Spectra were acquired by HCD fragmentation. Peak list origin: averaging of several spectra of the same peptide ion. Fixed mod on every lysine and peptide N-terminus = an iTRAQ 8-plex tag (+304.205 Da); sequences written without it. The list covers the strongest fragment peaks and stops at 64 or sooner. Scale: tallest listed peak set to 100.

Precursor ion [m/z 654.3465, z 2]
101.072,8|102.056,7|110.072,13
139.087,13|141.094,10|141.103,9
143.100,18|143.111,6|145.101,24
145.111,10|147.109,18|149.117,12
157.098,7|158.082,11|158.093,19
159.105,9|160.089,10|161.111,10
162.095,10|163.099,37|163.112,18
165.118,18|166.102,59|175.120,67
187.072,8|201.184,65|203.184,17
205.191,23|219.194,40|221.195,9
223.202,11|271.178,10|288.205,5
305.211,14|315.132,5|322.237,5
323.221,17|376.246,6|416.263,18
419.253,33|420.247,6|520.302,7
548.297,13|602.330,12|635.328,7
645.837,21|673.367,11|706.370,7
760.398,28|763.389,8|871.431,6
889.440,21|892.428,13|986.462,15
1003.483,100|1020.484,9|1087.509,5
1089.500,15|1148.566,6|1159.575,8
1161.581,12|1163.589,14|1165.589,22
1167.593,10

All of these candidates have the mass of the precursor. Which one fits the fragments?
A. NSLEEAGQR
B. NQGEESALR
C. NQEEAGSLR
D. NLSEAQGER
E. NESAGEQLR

NESAGEQLR, choice E. Matches among the b and y ions: 3 for A, 5 for B, 5 for C, 3 for D and 14 for E.

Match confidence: 99%
Ions assigned: 101.07 (imm(Q)), 102.06 (imm(E)), 158.09 (y1-NH3), 175.12 (y1), 271.18 (y2-NH3), 288.21 (y2), 305.21 (tag ion), 315.13 (int GEQ), 416.26 (y3), 419.25 (b1), 520.30 (a2), 548.30 (b2), 602.33 (y5), 635.33 (b3), 645.84 (parent-NH3++), 673.37 (y6), 706.37 (b4), 760.40 (y7), 763.39 (b5), 871.43 (y8-H2O), 889.44 (y8), 892.43 (b6), 1003.48 (b7-NH3), 1020.48 (b7)